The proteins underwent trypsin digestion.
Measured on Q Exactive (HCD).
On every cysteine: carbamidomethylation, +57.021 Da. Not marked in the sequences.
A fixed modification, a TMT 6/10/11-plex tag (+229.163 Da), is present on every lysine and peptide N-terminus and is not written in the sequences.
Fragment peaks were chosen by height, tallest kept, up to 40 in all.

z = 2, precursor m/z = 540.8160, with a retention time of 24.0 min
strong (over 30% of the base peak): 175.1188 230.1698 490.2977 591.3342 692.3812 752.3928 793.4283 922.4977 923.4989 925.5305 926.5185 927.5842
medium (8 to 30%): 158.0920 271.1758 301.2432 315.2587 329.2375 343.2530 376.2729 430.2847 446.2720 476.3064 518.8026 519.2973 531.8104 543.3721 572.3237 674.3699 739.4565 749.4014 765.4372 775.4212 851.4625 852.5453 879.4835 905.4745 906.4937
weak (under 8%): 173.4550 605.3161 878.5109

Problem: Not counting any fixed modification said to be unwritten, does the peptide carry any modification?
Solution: No, there is none to report.

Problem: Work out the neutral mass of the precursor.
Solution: First m/z − 1.00728, then × 2: 1079.617 Da.

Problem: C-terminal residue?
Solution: R, that is, arginine.

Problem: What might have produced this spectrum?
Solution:
* VFDTTLR - 99%

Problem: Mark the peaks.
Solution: 158.0920: y1-NH3, 175.1188: y1, 230.1698: cleaved tag, 271.1758: y2-NH3, 301.2432: a1, 329.2375: b1, 476.3064: b2, 490.2977: y4, 531.8104: precursor-H2O^2, 591.3342: b3, 674.3699: b4-H2O, 692.3812: b4, 752.3928: y6, 765.4372: a5, 775.4212: b5-H2O, 793.4283: b5

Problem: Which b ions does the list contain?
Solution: b1, b2, b3, b4 and b5.

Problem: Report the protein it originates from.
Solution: Methylthioalkylmalate synthase 1, chloroplastic (MAM1, Q9FG67), residues 87 to 93; the same sequence is also encoded elsewhere (other genes: 7).

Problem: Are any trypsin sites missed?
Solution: No, none.

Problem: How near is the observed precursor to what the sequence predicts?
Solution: theoretical_mz=540.8162; error=-0.3 ppm.